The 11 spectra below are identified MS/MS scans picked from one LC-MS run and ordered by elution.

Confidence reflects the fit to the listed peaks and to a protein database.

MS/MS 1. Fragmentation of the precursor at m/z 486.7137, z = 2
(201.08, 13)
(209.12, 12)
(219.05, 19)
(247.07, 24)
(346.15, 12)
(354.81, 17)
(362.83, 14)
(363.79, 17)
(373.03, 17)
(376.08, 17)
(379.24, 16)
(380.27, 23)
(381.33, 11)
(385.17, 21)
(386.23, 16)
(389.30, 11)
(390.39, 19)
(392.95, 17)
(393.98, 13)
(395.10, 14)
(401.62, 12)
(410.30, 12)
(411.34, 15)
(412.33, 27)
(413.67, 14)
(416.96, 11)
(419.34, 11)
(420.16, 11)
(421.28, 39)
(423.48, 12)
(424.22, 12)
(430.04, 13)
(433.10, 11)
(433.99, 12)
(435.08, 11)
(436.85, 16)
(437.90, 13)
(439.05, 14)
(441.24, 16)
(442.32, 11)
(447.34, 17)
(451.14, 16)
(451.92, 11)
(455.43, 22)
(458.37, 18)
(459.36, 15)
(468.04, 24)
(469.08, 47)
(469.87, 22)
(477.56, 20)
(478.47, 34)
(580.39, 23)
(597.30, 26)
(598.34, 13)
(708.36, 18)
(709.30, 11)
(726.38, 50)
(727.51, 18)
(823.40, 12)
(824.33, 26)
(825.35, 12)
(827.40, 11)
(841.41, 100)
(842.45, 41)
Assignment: MDEANHQK
How sure: confident
Could also be: n/a
Precursor error: -0.2 ppm
Peak annotations:
| m/z | ion |
|---|---|
| 219.05 | a2 |
| 247.07 | b2 |
| 376.08 | b3 |
| 412.33 | y3 |
| 421.28 | y7 2+ |
| 597.30 | y5 |
| 598.34 | y5 M+1 |
| 708.36 | y6-H2O |
| 726.38 | y6 |
| 727.51 | y6 M+1 |
| 823.40 | y7-H2O |
| 824.33 | y7-NH3 |
| 825.35 | y7-NH3 M+1 |
| 841.41 | y7 |
| 842.45 | y7 M+1 |

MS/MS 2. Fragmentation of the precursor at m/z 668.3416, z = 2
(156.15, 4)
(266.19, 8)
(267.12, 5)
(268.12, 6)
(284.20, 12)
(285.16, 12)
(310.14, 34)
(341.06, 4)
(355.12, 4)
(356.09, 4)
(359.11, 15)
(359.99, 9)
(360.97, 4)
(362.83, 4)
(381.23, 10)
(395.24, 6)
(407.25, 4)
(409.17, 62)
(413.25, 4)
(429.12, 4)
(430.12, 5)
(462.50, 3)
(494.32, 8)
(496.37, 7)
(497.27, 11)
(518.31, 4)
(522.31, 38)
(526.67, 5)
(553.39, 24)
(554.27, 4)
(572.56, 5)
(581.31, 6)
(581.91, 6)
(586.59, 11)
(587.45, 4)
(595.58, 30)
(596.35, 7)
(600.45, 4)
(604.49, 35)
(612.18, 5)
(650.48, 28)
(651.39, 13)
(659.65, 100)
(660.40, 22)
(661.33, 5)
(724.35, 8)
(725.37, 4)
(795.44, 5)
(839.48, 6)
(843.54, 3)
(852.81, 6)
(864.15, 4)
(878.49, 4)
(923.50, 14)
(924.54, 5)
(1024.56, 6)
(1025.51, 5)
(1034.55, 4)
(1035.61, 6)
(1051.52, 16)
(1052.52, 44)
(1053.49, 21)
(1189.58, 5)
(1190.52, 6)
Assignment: QRPDVQAQEHK
How sure: confident
Could also be: n/a
Precursor error: -0.3 ppm
Peak annotations:
| m/z | ion |
|---|---|
| 266.19 | y2-H2O |
| 268.12 | b2-NH3 |
| 284.20 | y2 |
| 285.16 | b2 |
| 395.24 | y3-H2O |
| 413.25 | y3 |
| 497.27 | b4 |
| 595.58 | b10 2+ or y10-H2O 2+ |
| 596.35 | b5 |
| 604.49 | y10 2+ |
| 659.65 | precursor-H2O 2+ |
| 724.35 | b6 |
| 725.37 | b6 M+1 |
| 795.44 | b7 |
| 839.48 | y7 |
| 923.50 | b8 |
| 924.54 | b8 M+1 |
| 1024.56 | a9 |
| 1035.61 | b9-NH3 |
| 1051.52 | y9 |
| 1052.52 | b9 |
| 1053.49 | b9 M+1 |
| 1190.52 | y10-NH3 |

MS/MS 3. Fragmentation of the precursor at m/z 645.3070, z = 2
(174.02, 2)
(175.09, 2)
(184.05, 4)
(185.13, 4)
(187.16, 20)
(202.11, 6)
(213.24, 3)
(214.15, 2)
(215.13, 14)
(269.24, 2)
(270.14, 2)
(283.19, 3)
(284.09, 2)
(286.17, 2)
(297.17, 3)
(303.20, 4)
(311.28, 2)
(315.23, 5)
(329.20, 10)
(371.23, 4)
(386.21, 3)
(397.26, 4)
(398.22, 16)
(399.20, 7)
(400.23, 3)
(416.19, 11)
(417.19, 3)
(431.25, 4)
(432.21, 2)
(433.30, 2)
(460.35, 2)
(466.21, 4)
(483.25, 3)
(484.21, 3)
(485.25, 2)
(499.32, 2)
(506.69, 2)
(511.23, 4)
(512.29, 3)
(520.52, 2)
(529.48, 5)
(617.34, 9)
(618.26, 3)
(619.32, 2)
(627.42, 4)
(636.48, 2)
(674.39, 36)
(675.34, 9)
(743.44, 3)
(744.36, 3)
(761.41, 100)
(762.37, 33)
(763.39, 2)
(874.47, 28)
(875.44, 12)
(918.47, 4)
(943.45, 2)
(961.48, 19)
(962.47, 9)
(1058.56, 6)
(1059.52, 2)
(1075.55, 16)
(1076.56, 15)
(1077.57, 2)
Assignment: DVNSLSGGEQQR
How sure: confident
Could also be: n/a
Precursor error: -1.0 ppm
Peak annotations:
| m/z | ion |
|---|---|
| 187.16 | a2 |
| 215.13 | b2 |
| 286.17 | y2-NH3 |
| 303.20 | y2 |
| 311.28 | b3-H2O |
| 329.20 | b3 |
| 398.22 | b4-H2O |
| 416.19 | b4 |
| 417.19 | b4 M+1 |
| 431.25 | y3 |
| 511.23 | b5-H2O |
| 617.34 | y5 |
| 618.26 | y5 M+1 |
| 636.48 | precursor-H2O 2+ |
| 674.39 | y6 |
| 675.34 | y6 M+1 |
| 743.44 | y7-H2O |
| 744.36 | y7-NH3 |
| 761.41 | y7 |
| 762.37 | y7 M+1 |
| 874.47 | y8 |
| 875.44 | y8 M+1 |
| 943.45 | y9-H2O |
| 961.48 | y9 |
| 962.47 | y9 M+1 |
| 1058.56 | y10-NH3 |
| 1059.52 | y10-NH3 M+1 |
| 1075.55 | y10 |

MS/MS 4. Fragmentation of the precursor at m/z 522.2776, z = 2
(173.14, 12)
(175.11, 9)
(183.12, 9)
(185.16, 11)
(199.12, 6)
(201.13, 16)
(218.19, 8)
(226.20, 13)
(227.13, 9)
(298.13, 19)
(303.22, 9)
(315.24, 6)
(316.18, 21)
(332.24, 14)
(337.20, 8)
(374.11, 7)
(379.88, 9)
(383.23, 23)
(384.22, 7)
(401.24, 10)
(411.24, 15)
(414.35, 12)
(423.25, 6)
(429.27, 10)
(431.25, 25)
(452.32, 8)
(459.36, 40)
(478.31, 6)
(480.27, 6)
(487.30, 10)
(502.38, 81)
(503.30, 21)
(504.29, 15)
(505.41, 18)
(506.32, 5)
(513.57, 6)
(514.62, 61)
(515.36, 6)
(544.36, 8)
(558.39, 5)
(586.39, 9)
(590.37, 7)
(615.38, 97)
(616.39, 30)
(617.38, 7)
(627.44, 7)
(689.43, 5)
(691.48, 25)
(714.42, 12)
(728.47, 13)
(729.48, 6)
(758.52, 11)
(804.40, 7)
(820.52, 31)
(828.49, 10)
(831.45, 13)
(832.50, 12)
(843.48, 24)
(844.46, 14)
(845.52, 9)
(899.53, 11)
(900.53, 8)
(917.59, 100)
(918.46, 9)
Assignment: EADIIAQAGR
How sure: confident
Could also be: n/a
Precursor error: -0.1 ppm
Peak annotations:
| m/z | ion |
|---|---|
| 173.14 | a2 |
| 175.11 | y1 |
| 183.12 | b2-H2O |
| 201.13 | b2 |
| 298.13 | b3-H2O |
| 303.22 | y3 |
| 316.18 | b3 |
| 401.24 | a4 |
| 411.24 | b4-H2O |
| 429.27 | b4 |
| 431.25 | y4 |
| 502.38 | y5 |
| 503.30 | y5 M+1 |
| 615.38 | y6 |
| 616.39 | y6 M+1 |
| 728.47 | y7 |
| 729.48 | y7 M+1 |
| 843.48 | y8 |
| 844.46 | y8 M+1 |

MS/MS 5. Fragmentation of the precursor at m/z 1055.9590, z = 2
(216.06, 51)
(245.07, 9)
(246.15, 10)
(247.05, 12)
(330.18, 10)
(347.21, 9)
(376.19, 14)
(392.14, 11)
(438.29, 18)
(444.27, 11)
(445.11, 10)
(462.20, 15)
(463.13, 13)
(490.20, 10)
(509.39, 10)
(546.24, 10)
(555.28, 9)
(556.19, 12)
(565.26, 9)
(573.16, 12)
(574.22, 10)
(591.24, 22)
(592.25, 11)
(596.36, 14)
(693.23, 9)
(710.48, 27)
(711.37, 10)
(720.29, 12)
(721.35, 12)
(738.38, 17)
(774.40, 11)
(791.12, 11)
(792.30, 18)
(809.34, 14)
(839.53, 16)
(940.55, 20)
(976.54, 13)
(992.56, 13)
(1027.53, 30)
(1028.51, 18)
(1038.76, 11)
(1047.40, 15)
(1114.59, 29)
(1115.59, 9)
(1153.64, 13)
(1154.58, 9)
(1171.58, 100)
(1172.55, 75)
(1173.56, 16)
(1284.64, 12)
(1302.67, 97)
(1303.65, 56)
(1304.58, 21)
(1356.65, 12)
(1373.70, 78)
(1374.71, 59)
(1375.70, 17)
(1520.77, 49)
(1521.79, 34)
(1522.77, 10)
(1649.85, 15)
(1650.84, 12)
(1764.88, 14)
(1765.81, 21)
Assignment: TNMDEFAMGSSTENSAYKK
How sure: confident
Could also be: n/a
Precursor error: +2.4 ppm
Peak annotations:
| m/z | ion |
|---|---|
| 216.06 | b2 |
| 330.18 | b3-NH3 |
| 347.21 | b3 |
| 438.29 | y3 |
| 444.27 | b4-H2O |
| 462.20 | b4 |
| 509.39 | y4 |
| 573.16 | b5-H2O |
| 591.24 | b5 |
| 592.25 | b5 M+1 |
| 596.36 | y5 |
| 710.48 | y6 |
| 711.37 | y6 M+1 |
| 720.29 | b6-H2O |
| 721.35 | b6-NH3 |
| 738.38 | b6 |
| 792.30 | b7-NH3 |
| 809.34 | b7 |
| 839.53 | y7 |
| 940.55 | y8 |
| 1027.53 | y9 |
| 1028.51 | y9 M+1 |
| 1114.59 | y10 |
| 1115.59 | y10 M+1 |
| 1153.64 | y11-H2O |
| 1171.58 | y11 |
| 1172.55 | y11 M+1 |
| 1284.64 | y12-H2O |
| 1302.67 | y12 |
| 1303.65 | y12 M+1 |
| 1356.65 | y13-NH3 |
| 1373.70 | y13 |
| 1374.71 | y13 M+1 |
| 1520.77 | y14 |
| 1521.79 | y14 M+1 |
| 1649.85 | y15 |
| 1650.84 | y15 M+1 |
| 1764.88 | y16 |

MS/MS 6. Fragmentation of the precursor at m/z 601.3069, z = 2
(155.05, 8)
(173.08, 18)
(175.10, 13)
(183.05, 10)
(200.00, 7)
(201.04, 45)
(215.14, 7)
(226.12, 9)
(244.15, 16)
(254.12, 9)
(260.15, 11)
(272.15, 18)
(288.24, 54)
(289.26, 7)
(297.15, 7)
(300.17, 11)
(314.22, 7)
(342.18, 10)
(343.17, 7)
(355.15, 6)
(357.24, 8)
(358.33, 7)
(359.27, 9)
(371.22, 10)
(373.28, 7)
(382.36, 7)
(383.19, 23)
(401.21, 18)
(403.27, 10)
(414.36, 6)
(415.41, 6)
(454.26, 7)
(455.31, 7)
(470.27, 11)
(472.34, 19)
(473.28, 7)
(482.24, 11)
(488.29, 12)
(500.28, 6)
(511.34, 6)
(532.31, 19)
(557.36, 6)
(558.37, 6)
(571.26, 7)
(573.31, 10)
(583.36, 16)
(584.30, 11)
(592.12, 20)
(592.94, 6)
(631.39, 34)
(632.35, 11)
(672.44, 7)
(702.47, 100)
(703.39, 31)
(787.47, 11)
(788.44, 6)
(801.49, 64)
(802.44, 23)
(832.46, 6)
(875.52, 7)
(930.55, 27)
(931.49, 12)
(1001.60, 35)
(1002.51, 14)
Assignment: EAAEVAVEDIR
How sure: confident
Could also be: n/a
Precursor error: +0.5 ppm
Peak annotations:
| m/z | ion |
|---|---|
| 173.08 | a2 |
| 175.10 | y1 |
| 183.05 | b2-H2O |
| 201.04 | b2 |
| 244.15 | a3 |
| 254.12 | b3-H2O |
| 272.15 | b3 |
| 288.24 | y2 |
| 373.28 | a4 |
| 383.19 | b4-H2O |
| 401.21 | b4 |
| 403.27 | y3 |
| 482.24 | b5-H2O |
| 500.28 | b5 |
| 532.31 | y4 |
| 571.26 | b6 |
| 631.39 | y5 |
| 632.35 | y5 M+1 |
| 702.47 | y6 |
| 703.39 | y6 M+1 |
| 801.49 | y7 |
| 802.44 | y7 M+1 |
| 930.55 | y8 |
| 931.49 | y8 M+1 |
| 1001.60 | y9 |
| 1002.51 | y9 M+1 |

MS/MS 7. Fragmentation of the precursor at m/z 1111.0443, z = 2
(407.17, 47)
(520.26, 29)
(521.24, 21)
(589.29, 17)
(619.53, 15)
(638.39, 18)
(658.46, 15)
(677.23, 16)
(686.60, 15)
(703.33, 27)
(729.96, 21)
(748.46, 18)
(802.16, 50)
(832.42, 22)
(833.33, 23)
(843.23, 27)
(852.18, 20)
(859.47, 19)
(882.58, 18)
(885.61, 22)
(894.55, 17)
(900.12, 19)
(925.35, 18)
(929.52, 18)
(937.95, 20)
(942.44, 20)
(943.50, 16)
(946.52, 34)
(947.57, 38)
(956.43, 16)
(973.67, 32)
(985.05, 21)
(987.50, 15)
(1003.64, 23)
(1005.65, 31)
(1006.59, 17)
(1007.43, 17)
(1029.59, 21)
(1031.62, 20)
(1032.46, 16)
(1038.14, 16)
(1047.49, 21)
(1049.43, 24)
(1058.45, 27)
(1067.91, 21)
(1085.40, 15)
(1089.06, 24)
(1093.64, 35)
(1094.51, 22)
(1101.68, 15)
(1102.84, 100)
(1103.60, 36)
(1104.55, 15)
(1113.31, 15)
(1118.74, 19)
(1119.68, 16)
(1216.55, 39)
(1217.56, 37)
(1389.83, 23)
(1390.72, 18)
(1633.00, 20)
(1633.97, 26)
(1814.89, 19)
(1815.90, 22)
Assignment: SSYNHNEGTIIKEEVIMEK
How sure: confident
Could also be: n/a
Precursor error: +0.4 ppm
Peak annotations:
| m/z | ion |
|---|---|
| 407.17 | y3 |
| 520.26 | y4 |
| 589.29 | b5 |
| 619.53 | y5 |
| 703.33 | b6 |
| 748.46 | y6 |
| 802.16 | b14 2+ |
| 832.42 | b7 |
| 859.47 | y7-H2O |
| 885.61 | y15 2+ |
| 942.44 | y16 2+ |
| 973.67 | b17 2+ |
| 987.50 | y8-H2O |
| 1005.65 | y8 |
| 1006.59 | y8 M+1 |
| 1038.14 | b18 2+ |
| 1067.91 | y18 2+ |
| 1085.40 | b10-H2O |
| 1101.68 | y9-NH3 |
| 1118.74 | y9 |
| 1119.68 | y9 M+1 |
| 1216.55 | b11 |
| 1217.56 | b11 M+1 |
| 1389.83 | y12 |
| 1390.72 | y12 M+1 |
| 1633.00 | y14 |
| 1814.89 | b16 |
| 1815.90 | b16 M+1 |

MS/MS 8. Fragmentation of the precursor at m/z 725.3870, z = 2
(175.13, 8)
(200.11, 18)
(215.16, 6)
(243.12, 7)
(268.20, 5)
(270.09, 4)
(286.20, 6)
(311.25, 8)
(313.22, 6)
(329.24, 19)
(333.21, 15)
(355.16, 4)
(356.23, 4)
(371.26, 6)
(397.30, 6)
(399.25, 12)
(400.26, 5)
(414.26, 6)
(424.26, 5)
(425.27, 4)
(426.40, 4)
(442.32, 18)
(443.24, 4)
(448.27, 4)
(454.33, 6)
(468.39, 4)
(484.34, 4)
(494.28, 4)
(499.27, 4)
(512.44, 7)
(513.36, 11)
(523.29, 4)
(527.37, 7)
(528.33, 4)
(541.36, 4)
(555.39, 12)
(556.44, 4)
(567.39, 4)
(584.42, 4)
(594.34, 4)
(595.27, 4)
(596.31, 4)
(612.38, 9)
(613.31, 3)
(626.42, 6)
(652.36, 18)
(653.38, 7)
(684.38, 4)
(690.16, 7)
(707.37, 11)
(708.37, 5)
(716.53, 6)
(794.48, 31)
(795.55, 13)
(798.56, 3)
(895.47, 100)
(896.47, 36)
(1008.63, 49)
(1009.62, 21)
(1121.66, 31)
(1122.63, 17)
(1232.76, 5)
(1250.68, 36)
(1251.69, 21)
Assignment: AKELITAAGFDASR
How sure: confident
Could also be: n/a
Precursor error: -2.0 ppm
Peak annotations:
| m/z | ion |
|---|---|
| 175.13 | y1 |
| 200.11 | b2 |
| 311.25 | b3-H2O |
| 329.24 | b3 |
| 333.21 | y3 |
| 414.26 | a4 |
| 424.26 | b4-H2O |
| 442.32 | b4 |
| 443.24 | b4 M+1 |
| 448.27 | y4 |
| 527.37 | a5 |
| 555.39 | b5 |
| 556.44 | b5 M+1 |
| 652.36 | y6 |
| 653.38 | y6 M+1 |
| 716.53 | precursor-H2O 2+ |
| 794.48 | y8 |
| 795.55 | y8 M+1 |
| 798.56 | b8 |
| 895.47 | y9 |
| 896.47 | y9 M+1 |
| 1008.63 | y10 |
| 1009.62 | y10 M+1 |
| 1121.66 | y11 |
| 1122.63 | y11 M+1 |
| 1232.76 | y12-H2O |
| 1250.68 | y12 |
| 1251.69 | y12 M+1 |

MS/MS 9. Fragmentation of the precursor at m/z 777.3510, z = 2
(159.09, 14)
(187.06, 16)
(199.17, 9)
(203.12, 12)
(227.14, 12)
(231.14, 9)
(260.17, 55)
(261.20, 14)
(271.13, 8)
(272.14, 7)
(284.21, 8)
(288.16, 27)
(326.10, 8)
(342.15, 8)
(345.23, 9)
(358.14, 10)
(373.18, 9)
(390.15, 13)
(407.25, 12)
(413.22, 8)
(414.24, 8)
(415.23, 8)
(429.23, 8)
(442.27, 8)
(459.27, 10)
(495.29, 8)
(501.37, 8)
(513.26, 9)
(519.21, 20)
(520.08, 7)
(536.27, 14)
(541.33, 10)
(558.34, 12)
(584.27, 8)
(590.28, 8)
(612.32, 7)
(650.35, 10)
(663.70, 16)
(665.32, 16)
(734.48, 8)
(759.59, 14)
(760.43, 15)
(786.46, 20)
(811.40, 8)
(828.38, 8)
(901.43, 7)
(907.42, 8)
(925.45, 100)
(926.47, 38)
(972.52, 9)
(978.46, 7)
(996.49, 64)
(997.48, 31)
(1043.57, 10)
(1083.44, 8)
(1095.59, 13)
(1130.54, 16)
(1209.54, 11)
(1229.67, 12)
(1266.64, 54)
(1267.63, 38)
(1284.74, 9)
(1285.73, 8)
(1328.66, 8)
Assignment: TWGNVAPYEEMEK
How sure: confident
Could also be: n/a
Precursor error: +0.4 ppm
Peak annotations:
| m/z | ion |
|---|---|
| 159.09 | immonium W |
| 260.17 | a2 |
| 288.16 | b2 |
| 345.23 | b3 |
| 390.15 | y3-NH3 |
| 407.25 | y3 |
| 442.27 | b4-NH3 |
| 459.27 | b4 |
| 519.21 | y4-NH3 |
| 520.08 | y4-NH3 M+1 |
| 536.27 | y4 |
| 541.33 | b5-NH3 |
| 558.34 | b5 |
| 612.32 | b6-NH3 |
| 665.32 | y5 |
| 811.40 | y6-NH3 |
| 828.38 | y6 |
| 907.42 | y7-H2O |
| 925.45 | y7 |
| 926.47 | y7 M+1 |
| 978.46 | y8-H2O |
| 996.49 | y8 |
| 997.48 | y8 M+1 |
| 1095.59 | y9 |
| 1130.54 | b10-NH3 |
| 1209.54 | y10 |
| 1266.64 | y11 |
| 1267.63 | y11 M+1 |

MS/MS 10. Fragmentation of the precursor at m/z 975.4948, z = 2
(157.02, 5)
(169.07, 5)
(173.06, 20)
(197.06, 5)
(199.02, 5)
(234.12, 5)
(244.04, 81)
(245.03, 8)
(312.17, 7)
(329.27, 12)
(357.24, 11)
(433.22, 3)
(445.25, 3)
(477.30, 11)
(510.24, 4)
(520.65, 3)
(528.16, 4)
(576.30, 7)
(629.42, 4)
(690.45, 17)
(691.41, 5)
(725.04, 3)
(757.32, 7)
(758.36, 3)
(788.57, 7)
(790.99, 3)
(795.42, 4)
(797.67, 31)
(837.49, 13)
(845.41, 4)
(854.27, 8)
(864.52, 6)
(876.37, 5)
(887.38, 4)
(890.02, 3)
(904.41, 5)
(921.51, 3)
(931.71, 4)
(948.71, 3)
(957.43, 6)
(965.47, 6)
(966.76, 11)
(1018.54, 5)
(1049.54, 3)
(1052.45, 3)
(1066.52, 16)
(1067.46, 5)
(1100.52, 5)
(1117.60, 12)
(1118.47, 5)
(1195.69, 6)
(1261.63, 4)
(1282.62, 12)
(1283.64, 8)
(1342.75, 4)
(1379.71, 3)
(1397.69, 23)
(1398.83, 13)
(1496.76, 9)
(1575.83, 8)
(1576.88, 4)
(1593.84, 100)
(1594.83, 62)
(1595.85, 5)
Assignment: TAAIPVDSETQFNVGSVSK
How sure: confident
Could also be: n/a
Precursor error: +0.4 ppm
Peak annotations:
| m/z | ion |
|---|---|
| 173.06 | b2 |
| 234.12 | y2 |
| 244.04 | b3 |
| 329.27 | a4 |
| 357.24 | b4 |
| 477.30 | y5 |
| 576.30 | y6 |
| 690.45 | y7 |
| 691.41 | y7 M+1 |
| 797.67 | y15 2+ |
| 837.49 | y8 |
| 965.47 | y9 |
| 966.76 | precursor-H2O 2+ |
| 1049.54 | y10-NH3 |
| 1066.52 | y10 |
| 1067.46 | y10 M+1 |
| 1195.69 | y11 |
| 1282.62 | y12 |
| 1283.64 | y12 M+1 |
| 1379.71 | y13-H2O |
| 1397.69 | y13 |
| 1398.83 | y13 M+1 |
| 1496.76 | y14 |
| 1575.83 | y15-H2O |
| 1576.88 | y15-H2O M+1 |
| 1593.84 | y15 |
| 1594.83 | y15 M+1 |

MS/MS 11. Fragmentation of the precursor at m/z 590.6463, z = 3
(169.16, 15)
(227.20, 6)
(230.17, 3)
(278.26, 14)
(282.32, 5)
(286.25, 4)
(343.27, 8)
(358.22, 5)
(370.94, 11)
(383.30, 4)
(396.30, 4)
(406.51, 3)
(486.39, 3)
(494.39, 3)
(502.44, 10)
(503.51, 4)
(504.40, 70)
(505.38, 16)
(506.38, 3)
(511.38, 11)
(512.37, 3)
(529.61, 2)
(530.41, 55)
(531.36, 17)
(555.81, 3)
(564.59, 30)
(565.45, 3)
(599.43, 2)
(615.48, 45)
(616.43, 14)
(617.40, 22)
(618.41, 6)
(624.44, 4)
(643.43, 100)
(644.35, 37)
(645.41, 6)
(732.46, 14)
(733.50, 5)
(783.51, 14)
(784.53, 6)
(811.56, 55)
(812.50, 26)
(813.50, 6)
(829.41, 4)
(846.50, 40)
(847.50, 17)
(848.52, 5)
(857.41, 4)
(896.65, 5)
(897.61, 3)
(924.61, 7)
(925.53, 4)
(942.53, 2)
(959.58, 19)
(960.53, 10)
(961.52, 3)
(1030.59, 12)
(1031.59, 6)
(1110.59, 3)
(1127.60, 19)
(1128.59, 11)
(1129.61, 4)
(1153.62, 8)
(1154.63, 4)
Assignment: REPFIPAINDIPEMK
How sure: confident
Could also be: n/a
Precursor error: -0.6 ppm
Peak annotations:
| m/z | ion |
|---|---|
| 278.26 | y2 |
| 286.25 | b2 |
| 370.94 | b6 2+ |
| 383.30 | b3 |
| 406.51 | b7 2+ |
| 486.39 | y4-H2O |
| 502.44 | a4 |
| 504.40 | y4 |
| 505.38 | y4 M+1 |
| 530.41 | b4 |
| 531.36 | b4 M+1 |
| 564.59 | y10 2+ |
| 599.43 | y5-H2O |
| 615.48 | a5 |
| 617.40 | y5 |
| 618.41 | y5 M+1 |
| 643.43 | b5 |
| 644.35 | b5 M+1 |
| 732.46 | y6 |
| 733.50 | y6 M+1 |
| 783.51 | a7 |
| 811.56 | b7 |
| 846.50 | y7 |
| 847.50 | y7 M+1 |
| 924.61 | b8 |
| 925.53 | b8 M+1 |
| 942.53 | y8-NH3 |
| 959.58 | y8 |
| 960.53 | y8 M+1 |
| 1030.59 | y9 |
| 1031.59 | y9 M+1 |
| 1127.60 | y10 |
| 1128.59 | y10 M+1 |
| 1153.62 | b10 |
| 1154.63 | b10 M+1 |

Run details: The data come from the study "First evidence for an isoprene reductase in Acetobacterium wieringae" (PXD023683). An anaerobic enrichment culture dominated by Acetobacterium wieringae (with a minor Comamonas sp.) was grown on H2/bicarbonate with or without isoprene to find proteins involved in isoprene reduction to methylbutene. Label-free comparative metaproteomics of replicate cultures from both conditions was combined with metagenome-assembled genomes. Sample conditions: organism: enrichment culture (Acetobacterium wieringae and Comamonas sp.); material: cells; medium: H2/bicarbonate minimal medium; treatment: no isoprene; time: 10 days. The protein sample was treated with trypsin for digestion. Spectra were acquired by HCD fragmentation; the instrument was Orbitrap Fusion Lumos. Fragment m/z values are accurate only to about 0.5.